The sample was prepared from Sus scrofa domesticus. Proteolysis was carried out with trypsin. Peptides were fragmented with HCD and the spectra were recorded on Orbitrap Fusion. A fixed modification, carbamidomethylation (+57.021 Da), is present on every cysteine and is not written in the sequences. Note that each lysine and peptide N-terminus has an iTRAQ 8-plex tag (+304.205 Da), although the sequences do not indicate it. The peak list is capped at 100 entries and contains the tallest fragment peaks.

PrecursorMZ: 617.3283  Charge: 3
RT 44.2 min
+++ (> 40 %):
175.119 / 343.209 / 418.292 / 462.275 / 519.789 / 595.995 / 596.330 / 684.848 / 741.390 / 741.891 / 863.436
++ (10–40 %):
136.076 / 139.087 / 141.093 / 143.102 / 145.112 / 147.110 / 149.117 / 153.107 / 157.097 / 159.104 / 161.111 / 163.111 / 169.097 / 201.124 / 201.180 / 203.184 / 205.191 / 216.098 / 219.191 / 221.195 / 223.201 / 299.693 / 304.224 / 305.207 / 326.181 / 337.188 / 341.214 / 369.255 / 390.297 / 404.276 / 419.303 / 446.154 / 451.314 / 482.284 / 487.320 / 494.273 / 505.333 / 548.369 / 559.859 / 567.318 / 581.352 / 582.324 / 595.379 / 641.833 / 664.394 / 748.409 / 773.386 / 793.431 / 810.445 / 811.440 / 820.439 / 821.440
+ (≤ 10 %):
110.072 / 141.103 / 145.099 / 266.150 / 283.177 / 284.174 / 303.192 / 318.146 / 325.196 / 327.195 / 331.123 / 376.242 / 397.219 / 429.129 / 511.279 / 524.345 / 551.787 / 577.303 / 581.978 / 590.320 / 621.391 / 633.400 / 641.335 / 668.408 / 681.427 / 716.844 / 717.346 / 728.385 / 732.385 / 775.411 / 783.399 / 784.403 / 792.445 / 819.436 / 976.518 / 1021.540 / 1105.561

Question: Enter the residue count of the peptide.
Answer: Length: 13 residues.

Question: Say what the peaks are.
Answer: [(175.119, "y1 +R"), (343.209, "y3 +PA"), (299.693, "y5++ +VR"), (494.273, "y8++ +LEM[Oxidation]"), (551.787, "y9++ +D"), (716.844, "y12++ +SQD"), (418.292, "b1 +L"), (505.333, "b2 +S"), (748.409, "b4 +QD"), (863.436, "b5 +D"), (976.518, "b6 +L"), (1105.561, "b7 +E"), (325.196, "y3-H2O"), (326.181, "y3-NH3"), (482.284, "y4-NH3"), (581.352, "y5-NH3"), (728.385, "y6-NH3"), (462.275, "y8-CH4SO++"), (519.789, "y9-CH4SO++"), (684.848, "y12-CH4SO++"), (487.320, "b2-H2O"), (390.297, "a1"), (595.995, "prec-CH4SO+++"), (331.123, "internal SQD"), (446.154, "internal SQDD"), (596.330, "prec-CH4SO+++ 13C"), (717.346, "y12++ 13C")]

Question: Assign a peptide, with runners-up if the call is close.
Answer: LSQDDLEM[Oxidation]VRPAR (99%)